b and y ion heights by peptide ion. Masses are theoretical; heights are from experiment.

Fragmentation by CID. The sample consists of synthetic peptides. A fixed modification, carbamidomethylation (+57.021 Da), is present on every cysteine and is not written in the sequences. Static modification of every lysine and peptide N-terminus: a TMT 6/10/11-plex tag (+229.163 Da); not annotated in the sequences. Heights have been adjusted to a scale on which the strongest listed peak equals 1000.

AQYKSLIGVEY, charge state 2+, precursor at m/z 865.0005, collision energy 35
Masse 301.207, Int. 30 "b1"
Masse 429.266, Int. 40 "b2"
Masse 518.813, Int. 180 "b5^2+"
Masse 575.355, Int. 420 "b6^2+"
Masse 580.298, Int. 20 "y5"
Masse 592.329, Int. 30 "b3"
Masse 631.897, Int. 610 "b7^2+"
Masse 660.408, Int. 680 "b8^2+"
Masse 693.382, Int. 20 "y6"
Masse 709.942, Int. 880 "b9^2+"
Masse 774.464, Int. 1000 "b10^2+"
Masse 780.414, Int. 10 "y7"
Masse 949.587, Int. 50 "b4"
Masse 1036.619, Int. 40 "b5"
Masse 1137.672, Int. 30 "y8"
Masse 1149.703, Int. 80 "b6"
Masse 1262.787, Int. 60 "b7"
Masse 1300.735, Int. 30 "y9"
Masse 1319.809, Int. 30 "b8"
Masse 1418.877, Int. 20 "b9"
Masse 1428.794, Int. 30 "y10"

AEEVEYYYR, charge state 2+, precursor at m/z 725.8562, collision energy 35
Masse 301.207, Int. 140 "b1"
Masse 338.182, Int. 40 "y2"
Masse 430.250, Int. 280 "b2"
Masse 501.246, Int. 70 "y3"
Masse 559.292, Int. 470 "b3"
Masse 658.361, Int. 280 "b4"
Masse 664.309, Int. 1000 "y4"

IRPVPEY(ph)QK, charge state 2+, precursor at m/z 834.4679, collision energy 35
Masse 343.254, Int. 90 "b1"
Masse 376.276, Int. 220 "y1"
Masse 461.290, Int. 40 "b6^2+"
Masse 487.233, Int. 30 "y5^2+"
Masse 499.355, Int. 360 "b2"
Masse 504.334, Int. 60 "y2"
Masse 582.804, Int. 10 "b7^2+"
Masse 596.408, Int. 10 "b3"
Masse 646.834, Int. 40 "b8^2+"
Masse 663.344, Int. 340 "y8^2+"
Masse 695.477, Int. 730 "b4"
Masse 747.364, Int. 580 "y3"
Masse 792.529, Int. 100 "b5"
Masse 876.407, Int. 20 "y4"
Masse 921.572, Int. 440 "b6"
Masse 973.459, Int. 1000 "y5"
Masse 1072.528, Int. 80 "y6"
Masse 1164.602, Int. 70 "b7"
Masse 1169.581, Int. 580 "y7"
Masse 1292.660, Int. 160 "b8"
Masse 1325.682, Int. 40 "y8"

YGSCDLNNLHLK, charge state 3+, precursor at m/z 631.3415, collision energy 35
Masse 313.713, Int. 270 "y3^2+"
Masse 370.255, Int. 50 "y4^2+"
Masse 376.276, Int. 930 "y1"
Masse 393.234, Int. 40 "b1"
Masse 427.276, Int. 80 "y5^2+"
Masse 450.255, Int. 20 "b2"
Masse 484.298, Int. 70 "y6^2+"
Masse 489.360, Int. 1000 "y2"
Masse 537.287, Int. 70 "b3"
Masse 540.840, Int. 440 "y7^2+"
Masse 598.353, Int. 80 "y8^2+"
Masse 626.419, Int. 70 "y3"
Masse 678.369, Int. 30 "y9^2+"
Masse 697.318, Int. 80 "b4"
Masse 702.332, Int. 590 "b10^2+"
Masse 721.885, Int. 30 "y10^2+"
Masse 739.503, Int. 100 "y4"
Masse 750.396, Int. 150 "y11^2+"
Masse 758.874, Int. 180 "b11^2+"
Masse 812.345, Int. 570 "b5"
Masse 853.546, Int. 50 "y5"
Masse 925.429, Int. 160 "b6"
Masse 967.589, Int. 30 "y6"
Masse 1039.472, Int. 120 "b7"
Masse 1153.515, Int. 160 "b8"
Masse 1266.599, Int. 200 "b9"

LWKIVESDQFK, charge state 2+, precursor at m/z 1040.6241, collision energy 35
Masse 343.254, Int. 50 "b1"
Masse 376.276, Int. 180 "y1"
Masse 523.344, Int. 100 "y2"
Masse 529.334, Int. 40 "b2"
Masse 614.397, Int. 20 "b6^2+"
Masse 651.403, Int. 710 "y3"
Masse 657.913, Int. 50 "b7^2+"
Masse 715.426, Int. 100 "b8^2+"
Masse 766.430, Int. 80 "y4"
Masse 776.461, Int. 80 "y9^2+"
Masse 779.456, Int. 70 "b9^2+"
Masse 852.990, Int. 30 "b10^2+"
Masse 853.462, Int. 370 "y5"
Masse 869.501, Int. 320 "y10^2+"
Masse 886.591, Int. 330 "b3"
Masse 982.504, Int. 230 "y6"
Masse 999.676, Int. 280 "b4"
Masse 1081.573, Int. 250 "y7"
Masse 1098.744, Int. 240 "b5"
Masse 1194.657, Int. 280 "y8"
Masse 1227.786, Int. 380 "b6"
Masse 1314.819, Int. 70 "b7"
Masse 1429.846, Int. 1000 "b8"
Masse 1551.915, Int. 110 "y9"
Masse 1557.904, Int. 100 "b9"
Masse 1704.973, Int. 120 "b10"
Masse 1737.994, Int. 120 "y10"

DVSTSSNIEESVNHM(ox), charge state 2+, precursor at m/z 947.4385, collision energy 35
Masse 345.197, Int. 150 "b1"
Masse 417.155, Int. 100 "y3"
Masse 444.266, Int. 100 "b2"
Masse 531.298, Int. 100 "b3"
Masse 603.255, Int. 200 "y5"
Masse 632.345, Int. 100 "b4"
Masse 719.377, Int. 100 "b5"
Masse 732.298, Int. 100 "y6"
Masse 806.409, Int. 100 "b6"
Masse 861.341, Int. 150 "y7"
Masse 864.916, Int. 1000 "b14^2+"
Masse 920.452, Int. 300 "b7"
Masse 1033.536, Int. 450 "b8"
Masse 1162.579, Int. 450 "b9"
Masse 1175.500, Int. 100 "y10"
Masse 1262.532, Int. 50 "y11"
Masse 1291.621, Int. 450 "b10"
Masse 1363.579, Int. 50 "y12"
Masse 1378.654, Int. 200 "b11"
Masse 1450.611, Int. 100 "y13"
Masse 1477.722, Int. 300 "b12"
Masse 1549.680, Int. 100 "y14"
Masse 1591.765, Int. 500 "b13"

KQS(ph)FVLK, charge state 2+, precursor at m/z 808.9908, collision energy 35
Masse 376.276, Int. 550 "y1"
Masse 489.360, Int. 410 "y2"
Masse 515.280, Int. 20 "b4^2+"
Masse 515.780, Int. 40 "y6^2+"
Masse 564.815, Int. 40 "b5^2+"
Masse 587.428, Int. 350 "b1"
Masse 588.428, Int. 220 "y3"
Masse 621.357, Int. 180 "b6^2+"
Masse 715.487, Int. 1000 "b2"
Masse 735.497, Int. 690 "y4"
Masse 902.495, Int. 80 "y5"
Masse 1029.553, Int. 30 "b4"
Masse 1030.554, Int. 160 "y6"
Masse 1128.622, Int. 220 "b5"
Masse 1241.706, Int. 280 "b6"

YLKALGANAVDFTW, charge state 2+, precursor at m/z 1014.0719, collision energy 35
Masse 393.234, Int. 20 "b1"
Masse 506.318, Int. 20 "b2"
Masse 568.240, Int. 10 "y4"
Masse 588.381, Int. 40 "b7^2+"
Masse 645.403, Int. 180 "b8^2+"
Masse 667.309, Int. 50 "y5"
Masse 680.921, Int. 260 "b9^2+"
Masse 730.456, Int. 250 "b10^2+"
Masse 738.346, Int. 30 "y6"
Masse 761.417, Int. 10 "y12^2+"
Masse 787.969, Int. 1000 "b11^2+"
Masse 817.959, Int. 30 "y13^2+"
Masse 861.503, Int. 350 "b12^2+"
Masse 863.576, Int. 110 "b3"
Masse 912.027, Int. 710 "b13^2+"
Masse 923.426, Int. 50 "y8"
Masse 934.613, Int. 100 "b4"
Masse 980.447, Int. 70 "y9"
Masse 1047.697, Int. 100 "b5"
Masse 1093.531, Int. 20 "y10"
Masse 1104.718, Int. 50 "b6"
Masse 1164.568, Int. 20 "y11"
Masse 1175.755, Int. 60 "b7"
Masse 1289.798, Int. 50 "b8"
Masse 1360.835, Int. 40 "b9"
Masse 1459.904, Int. 50 "b10"
Masse 1521.826, Int. 20 "y12"
Masse 1574.931, Int. 30 "b11"
Masse 1634.910, Int. 10 "y13"
Masse 1721.999, Int. 10 "b12"

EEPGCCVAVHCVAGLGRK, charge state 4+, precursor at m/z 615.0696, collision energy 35
Masse 351.745, Int. 10 "y4^2+"
Masse 359.213, Int. 50 "b1"
Masse 363.885, Int. 10 "y8^3+"
Masse 376.276, Int. 110 "y1"
Masse 380.256, Int. 30 "y5^2+"
Masse 409.571, Int. 120 "y9^3+"
Masse 415.774, Int. 60 "y6^2+"
Masse 442.594, Int. 70 "y10^3+"
Masse 465.308, Int. 90 "y7^2+"
Masse 466.273, Int. 140 "y11^3+"
Masse 488.255, Int. 260 "b2"
Masse 499.296, Int. 80 "y12^3+"
Masse 532.377, Int. 180 "y2"
Masse 545.324, Int. 540 "y8^2+"
Masse 552.639, Int. 80 "y13^3+"
Masse 585.308, Int. 80 "b3"
Masse 589.398, Int. 40 "y3"
Masse 605.983, Int. 150 "y14^3+"
Masse 642.330, Int. 160 "b4"
Masse 657.341, Int. 220 "y16^3+"
Masse 663.387, Int. 580 "y10^2+"
Masse 684.816, Int. 90 "b10^2+"
Masse 694.668, Int. 90 "b17^3+"
Masse 698.906, Int. 1000 "y11^2+"
Masse 700.355, Int. 300 "y17^3+"
Masse 702.482, Int. 50 "y4"
Masse 748.440, Int. 180 "y12^2+"
Masse 759.504, Int. 50 "y5"
Masse 764.831, Int. 30 "b11^2+"
Masse 802.360, Int. 120 "b5"
Masse 814.365, Int. 30 "b12^2+"
Masse 828.455, Int. 170 "y13^2+"
Masse 830.541, Int. 60 "y6"
Masse 849.884, Int. 20 "b13^2+"
Masse 878.394, Int. 40 "b14^2+"
Masse 908.471, Int. 20 "y14^2+"
Masse 929.609, Int. 40 "y7"
Masse 934.936, Int. 10 "b15^2+"
Masse 936.981, Int. 20 "y15^2+"
Masse 962.391, Int. 100 "b6"
Masse 963.447, Int. 40 "b16^2+"
Masse 985.508, Int. 30 "y16^2+"
Masse 1061.459, Int. 40 "b7"
Masse 1089.640, Int. 30 "y8"
Masse 1132.496, Int. 60 "b8"
Masse 1231.565, Int. 60 "b9"

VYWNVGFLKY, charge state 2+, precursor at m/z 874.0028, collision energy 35
Masse 329.239, Int. 170 "b1"
Masse 492.302, Int. 200 "b2"
Masse 539.339, Int. 160 "y2"
Masse 628.355, Int. 20 "y8^2+"
Masse 652.423, Int. 130 "y3"
Masse 678.381, Int. 150 "b3"
Masse 783.466, Int. 1000 "b9^2+"
Masse 792.424, Int. 540 "b4"
Masse 799.492, Int. 110 "y4"
Masse 856.513, Int. 700 "y5"
Masse 891.493, Int. 240 "b5"
Masse 948.514, Int. 80 "b6"
Masse 955.581, Int. 160 "y6"
Masse 1069.624, Int. 240 "y7"
Masse 1095.583, Int. 120 "b7"
Masse 1208.667, Int. 110 "b8"
Masse 1255.704, Int. 210 "y8"
Masse 1418.767, Int. 380 "y9"

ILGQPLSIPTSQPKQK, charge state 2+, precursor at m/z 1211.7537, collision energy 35
Masse 343.254, Int. 48 "b1"
Masse 376.276, Int. 72 "y1"
Masse 456.338, Int. 217 "b2"
Masse 504.334, Int. 84 "y2"
Masse 513.360, Int. 24 "b3"
Masse 641.418, Int. 277 "b4"
Masse 686.422, Int. 36 "y8^2+"
Masse 738.471, Int. 24 "b5"
Masse 742.964, Int. 36 "y9^2+"
Masse 786.480, Int. 36 "y10^2+"
Masse 843.022, Int. 36 "y11^2+"
Masse 851.555, Int. 108 "b6"
Masse 891.548, Int. 157 "y12^2+"
Masse 938.587, Int. 253 "b7"
Masse 955.577, Int. 12 "y13^2+"
Masse 958.645, Int. 229 "y4"
Masse 960.090, Int. 229 "b14^2+"
Masse 984.088, Int. 205 "y14^2+"
Masse 1024.119, Int. 108 "b15^2+"
Masse 1040.630, Int. 193 "y15^2+"
Masse 1051.671, Int. 458 "b8"
Masse 1086.703, Int. 24 "y5"
Masse 1148.724, Int. 120 "b9"
Masse 1173.736, Int. 265 "y6"
Masse 1249.772, Int. 157 "b10"
Masse 1274.783, Int. 12 "y7"
Masse 1336.804, Int. 36 "b11"
Masse 1371.836, Int. 1000 "y8"
Masse 1464.862, Int. 108 "b12"
Masse 1484.920, Int. 84 "y9"
Masse 1571.952, Int. 145 "y10"
Masse 1685.036, Int. 24 "y11"
Masse 1782.089, Int. 385 "y12"
Masse 1910.147, Int. 24 "y13"
Masse 1919.173, Int. 96 "b14"
Masse 1967.169, Int. 229 "y14"

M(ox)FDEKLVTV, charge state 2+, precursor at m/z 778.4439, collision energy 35
Masse 619.846, Int. 571 "b6^2+"
Masse 639.301, Int. 428 "b3"
Masse 669.381, Int. 1000 "b7^2+"
Masse 719.904, Int. 857 "b8^2+"
Masse 917.587, Int. 714 "y6"

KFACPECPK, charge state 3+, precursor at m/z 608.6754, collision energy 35
Masse 237.168, Int. 30 "y2^2+"
Masse 294.218, Int. 50 "b1^2+"
Masse 317.183, Int. 70 "y3^2+"
Masse 367.752, Int. 160 "b2^2+"
Masse 376.276, Int. 160 "y1"
Masse 381.704, Int. 10 "y4^2+"
Masse 403.270, Int. 290 "b3^2+"
Masse 430.231, Int. 160 "y5^2+"
Masse 473.328, Int. 840 "y2"
Masse 483.286, Int. 1000 "b4^2+"
Masse 510.246, Int. 80 "y6^2+"
Masse 531.812, Int. 40 "b5^2+"
Masse 587.428, Int. 90 "b1"
Masse 596.333, Int. 750 "b6^2+"
Masse 633.359, Int. 350 "y3"
Masse 676.349, Int. 650 "b7^2+"
Masse 734.497, Int. 60 "b2"
Masse 762.402, Int. 110 "y4"
Masse 805.534, Int. 130 "b3"
Masse 859.455, Int. 670 "y5"
Masse 965.564, Int. 180 "b4"
Masse 1019.485, Int. 130 "y6"
Masse 1090.522, Int. 30 "y7"
Masse 1191.660, Int. 50 "b6"
Masse 1237.591, Int. 40 "y8"
Masse 1351.690, Int. 40 "b7"

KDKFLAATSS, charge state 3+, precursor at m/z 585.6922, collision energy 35
Masse 193.082, Int. 45 "y2"
Masse 294.130, Int. 45 "y3"
Masse 351.731, Int. 418 "b2^2+"
Masse 527.311, Int. 75 "y8^2+"
Masse 530.360, Int. 239 "b3^2+"
Masse 549.288, Int. 15 "y6"
Masse 603.894, Int. 134 "b4^2+"
Masse 660.436, Int. 403 "b5^2+"
Masse 696.356, Int. 821 "y7"
Masse 702.455, Int. 90 "b2"
Masse 731.473, Int. 1000 "b7^2+"
Masse 781.997, Int. 373 "b8^2+"
Masse 825.513, Int. 75 "b9^2+"
Masse 1053.614, Int. 105 "y8"
Masse 1168.641, Int. 15 "y9"